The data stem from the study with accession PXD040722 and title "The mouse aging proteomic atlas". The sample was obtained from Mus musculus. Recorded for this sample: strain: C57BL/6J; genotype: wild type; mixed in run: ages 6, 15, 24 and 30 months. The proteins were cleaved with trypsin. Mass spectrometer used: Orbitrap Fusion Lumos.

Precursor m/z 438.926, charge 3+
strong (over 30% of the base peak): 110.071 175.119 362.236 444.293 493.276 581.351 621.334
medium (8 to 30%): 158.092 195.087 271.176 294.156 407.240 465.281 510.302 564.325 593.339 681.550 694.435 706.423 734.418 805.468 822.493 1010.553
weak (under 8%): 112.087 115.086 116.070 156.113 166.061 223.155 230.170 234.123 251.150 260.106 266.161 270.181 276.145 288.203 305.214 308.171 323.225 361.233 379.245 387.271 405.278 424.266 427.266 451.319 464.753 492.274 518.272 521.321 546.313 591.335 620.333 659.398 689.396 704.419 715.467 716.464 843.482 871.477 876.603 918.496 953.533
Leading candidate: (tmtpro)-GMQLHGVLR
Match confidence: near certain, 99%
Could also be: none
Modifications: a TMTpro tag on the N-terminus
Calculated mass: 1313.7563 Da
Explained intensity: 85%
Bond coverage: 8 of 8
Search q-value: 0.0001
Protein match: Extended synaptotagmin-1 (Esyt1, Q3U7R1)
Measured neutral mass: 1313.756 Da
Residues the ladder does not order: none
Marked peaks: 110.071 -> H immonium, 112.087 -> R-NH3 immonium, 158.092 -> y1-NH3, 175.119 -> y1, 195.087 -> HG internal, 223.155 -> LH-CO internal, 251.150 -> LH internal, 260.106 -> MQ internal, 270.181 -> GVL internal, 271.176 -> y2-NH3, 288.203 -> y2, 294.156 -> HGV internal, 305.214 -> whole tag, 308.171 -> LHG internal, 362.236 -> b1, 387.271 -> y3, 407.240 -> LHGV internal, 427.266 -> y4-NH3, 444.293 -> y4, 464.753 -> b6²⁺, 465.281 -> a2, 493.276 -> b2, 564.325 -> y5-NH3, 581.351 -> y5, 593.339 -> a3, 621.334 -> b3, 694.435 -> y6, 706.423 -> a4, 734.418 -> b4, 805.468 -> y7-NH3, 822.493 -> y7, 843.482 -> a5, 871.477 -> b5, 953.533 -> y8